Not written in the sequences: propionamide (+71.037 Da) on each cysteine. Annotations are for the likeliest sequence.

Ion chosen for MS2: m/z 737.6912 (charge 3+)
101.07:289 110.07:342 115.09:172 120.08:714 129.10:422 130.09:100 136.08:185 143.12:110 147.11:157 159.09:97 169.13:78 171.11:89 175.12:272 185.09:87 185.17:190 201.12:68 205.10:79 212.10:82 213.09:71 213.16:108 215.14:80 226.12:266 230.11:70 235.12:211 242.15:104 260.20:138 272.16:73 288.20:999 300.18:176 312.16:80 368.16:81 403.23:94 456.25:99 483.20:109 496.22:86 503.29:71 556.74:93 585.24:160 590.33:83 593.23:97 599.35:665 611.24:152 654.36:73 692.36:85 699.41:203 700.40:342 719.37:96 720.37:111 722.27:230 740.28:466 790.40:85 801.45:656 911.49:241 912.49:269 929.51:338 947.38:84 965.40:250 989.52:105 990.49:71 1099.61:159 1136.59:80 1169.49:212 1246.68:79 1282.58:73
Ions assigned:
ion	m/z
y1 +R	175.12
y2 +L	288.20
y3 +D	403.23
y5 +PV	599.35
y5 2+	300.18
y6 +T	700.40
y7 +T	801.45
y8 +Q	929.51
y10 +GL	1099.61
y11 +F	1246.68
b3 +ETH	368.16
b4 +Q	496.22
b5 +D	611.24
b6 +E	740.28
b8 +PQ	965.40
b8 2+	483.20
b9 2+ +F	556.74
b10 +G	1169.49
b10 2+	585.24
b11 +L	1282.58
y8-H2O	911.49
y8-NH3	912.49
y8-H2O 2+	456.25
b2-H2O	213.09
b5-H2O	593.23
b6-H2O	722.27
b8-H2O	947.38
GL-CO internal	143.12
GL internal	171.11
FG internal	205.10
QT-H2O internal	212.10
PQ internal	226.12
QT internal	230.11
LQ internal	242.15
PVD internal	312.16
imm(Q)	101.07
imm(H)	110.07
imm(F)	120.08
Leading candidate: ETHQDEPQFGLQTTPVDLR
Estimated confidence: highly likely, 90%
Molecular formula: C95H147N27O34
Calculated mass: 2210.0604 Da
Matched intensity: 73%
Backbone bonds with an ion: 14 of 18
Precursor neutral mass: 2210.052 Da

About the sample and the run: The proteins were cleaved with trypsin. The experiment used Q Exactive as its mass spectrometer.